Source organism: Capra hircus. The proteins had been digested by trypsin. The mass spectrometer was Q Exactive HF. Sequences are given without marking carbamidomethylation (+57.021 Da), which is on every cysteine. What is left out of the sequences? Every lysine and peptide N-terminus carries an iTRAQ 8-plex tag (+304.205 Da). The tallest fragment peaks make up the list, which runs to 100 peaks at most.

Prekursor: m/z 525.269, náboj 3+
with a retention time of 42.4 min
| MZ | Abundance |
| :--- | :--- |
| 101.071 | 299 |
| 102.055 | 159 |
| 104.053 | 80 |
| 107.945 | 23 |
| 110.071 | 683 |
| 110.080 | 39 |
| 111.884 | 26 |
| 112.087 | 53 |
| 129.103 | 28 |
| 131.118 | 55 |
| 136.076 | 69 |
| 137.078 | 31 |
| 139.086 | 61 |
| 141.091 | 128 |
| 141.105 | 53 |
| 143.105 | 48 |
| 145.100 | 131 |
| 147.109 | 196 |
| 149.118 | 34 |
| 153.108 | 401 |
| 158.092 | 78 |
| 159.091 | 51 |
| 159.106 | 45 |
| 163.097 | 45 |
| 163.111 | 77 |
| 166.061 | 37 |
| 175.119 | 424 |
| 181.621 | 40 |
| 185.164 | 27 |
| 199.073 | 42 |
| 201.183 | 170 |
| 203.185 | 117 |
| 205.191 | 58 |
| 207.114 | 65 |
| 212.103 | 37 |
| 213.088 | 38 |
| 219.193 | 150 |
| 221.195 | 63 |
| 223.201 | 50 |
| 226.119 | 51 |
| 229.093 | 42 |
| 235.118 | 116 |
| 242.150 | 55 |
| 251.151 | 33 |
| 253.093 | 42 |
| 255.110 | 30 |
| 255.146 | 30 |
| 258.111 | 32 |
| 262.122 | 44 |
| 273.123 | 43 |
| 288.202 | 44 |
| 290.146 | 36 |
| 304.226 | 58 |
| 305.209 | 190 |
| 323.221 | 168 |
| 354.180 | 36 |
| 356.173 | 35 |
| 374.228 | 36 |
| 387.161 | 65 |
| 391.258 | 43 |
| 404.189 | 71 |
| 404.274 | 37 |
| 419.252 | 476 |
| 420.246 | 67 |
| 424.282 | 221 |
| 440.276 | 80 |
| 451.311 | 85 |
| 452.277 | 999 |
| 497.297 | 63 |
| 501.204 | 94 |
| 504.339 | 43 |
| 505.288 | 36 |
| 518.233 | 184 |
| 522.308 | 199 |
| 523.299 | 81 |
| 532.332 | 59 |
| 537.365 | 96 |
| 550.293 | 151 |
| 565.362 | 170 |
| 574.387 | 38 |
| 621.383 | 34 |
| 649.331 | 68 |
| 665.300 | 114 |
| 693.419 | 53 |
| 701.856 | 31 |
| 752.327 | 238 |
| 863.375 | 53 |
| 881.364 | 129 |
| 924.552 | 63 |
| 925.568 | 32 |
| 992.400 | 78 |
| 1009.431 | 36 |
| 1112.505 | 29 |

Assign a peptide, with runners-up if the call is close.
1. FLQESFNNDR	confident

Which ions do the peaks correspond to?
  101.071 immonium Q
  102.055 immonium E
  112.087 immonium R-NH3
  158.092 y_1-NH3+
  175.119 y_1+
  273.123 y_2-NH3+
  290.146 y_2+
  305.209 tag ion
  387.161 y_3-NH3+
  404.189 y_3+
  424.282 a_1+
  452.277 b_1+
  501.204 y_4-NH3+
  518.233 y_4+
  537.365 a_2+
  565.362 b_2+
  665.300 y_5+
  693.419 b_3+
  752.327 y_6+
  863.375 y_7-H2O+
  881.364 y_7+
  992.400 y_8-NH3+
  1009.431 y_8+

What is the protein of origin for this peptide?
Cullin-3 (A0A8C2NK79), residues 388 to 397; number of other genes with the same peptide: 6.

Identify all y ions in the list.
y1, y2, y3, y4, y5, y6, y7 and y8.

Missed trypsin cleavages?
Missed cleavages: none.

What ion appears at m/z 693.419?
m/z 693.419: b_3+, the first 3 residues (FLQ), charge 1+.